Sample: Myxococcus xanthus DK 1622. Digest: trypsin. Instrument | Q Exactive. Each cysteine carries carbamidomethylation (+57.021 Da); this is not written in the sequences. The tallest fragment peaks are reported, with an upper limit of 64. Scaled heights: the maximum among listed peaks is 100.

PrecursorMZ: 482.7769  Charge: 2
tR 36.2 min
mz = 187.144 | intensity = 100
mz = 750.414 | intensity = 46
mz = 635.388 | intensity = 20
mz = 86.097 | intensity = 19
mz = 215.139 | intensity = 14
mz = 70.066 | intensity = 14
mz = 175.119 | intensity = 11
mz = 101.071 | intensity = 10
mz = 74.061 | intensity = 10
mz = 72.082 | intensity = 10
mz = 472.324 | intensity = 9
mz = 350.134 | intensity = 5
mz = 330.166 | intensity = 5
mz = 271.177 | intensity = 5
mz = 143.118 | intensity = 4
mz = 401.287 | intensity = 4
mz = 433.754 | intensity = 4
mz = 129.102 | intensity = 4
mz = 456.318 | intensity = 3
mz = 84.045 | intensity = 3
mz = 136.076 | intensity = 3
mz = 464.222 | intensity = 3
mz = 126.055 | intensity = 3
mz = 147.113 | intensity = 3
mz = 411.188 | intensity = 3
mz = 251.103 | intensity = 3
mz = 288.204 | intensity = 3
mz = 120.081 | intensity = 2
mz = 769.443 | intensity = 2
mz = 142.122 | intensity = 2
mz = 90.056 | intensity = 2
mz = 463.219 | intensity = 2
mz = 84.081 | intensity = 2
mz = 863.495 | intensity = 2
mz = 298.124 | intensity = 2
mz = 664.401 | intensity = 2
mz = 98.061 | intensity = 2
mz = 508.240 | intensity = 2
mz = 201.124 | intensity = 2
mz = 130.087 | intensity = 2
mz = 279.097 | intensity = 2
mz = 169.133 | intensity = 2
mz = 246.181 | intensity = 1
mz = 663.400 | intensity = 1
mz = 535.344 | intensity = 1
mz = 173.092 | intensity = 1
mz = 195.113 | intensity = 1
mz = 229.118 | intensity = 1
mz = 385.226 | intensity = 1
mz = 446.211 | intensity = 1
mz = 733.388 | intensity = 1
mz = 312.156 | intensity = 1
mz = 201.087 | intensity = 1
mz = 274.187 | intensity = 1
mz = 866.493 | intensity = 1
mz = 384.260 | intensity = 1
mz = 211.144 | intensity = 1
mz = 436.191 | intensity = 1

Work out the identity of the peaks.
a1 = 74.061 | imm L/I = 86.097 | imm Y = 136.076 | y1 = 175.119 | a2 = 187.144 | internal LD-CO = 201.124 | b2 = 215.139 | internal LD = 229.118 | internal DY-CO = 251.103 | y2-NH3 = 271.177 | internal DY = 279.097 | y2 = 288.204 | b3-H2O = 312.156 | b3 = 330.166 | internal DYA = 350.134 | y3-NH3 = 384.260 | y3 = 401.287 | internal LDYA = 463.219 | y4 = 472.324 | y5 = 635.388 | y6-NH3 = 733.388 | y6 = 750.414 | y7 = 863.495

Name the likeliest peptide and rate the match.
- TLDYAIIR (prob. 99%)

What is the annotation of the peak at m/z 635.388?
For m/z 635.388, the assignment is y5: the last 5 residues (YAIIR), charge 1+.

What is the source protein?
Serine protease (MXAN_6352, Q1CYP7), residues 180 to 187.

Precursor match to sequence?
The calculated m/z comes out at 482.7767, for an error of +0.3 ppm.

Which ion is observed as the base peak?
That peak, m/z 187.144, is a2: the first 2 residues (TL), charge 1+, minus CO.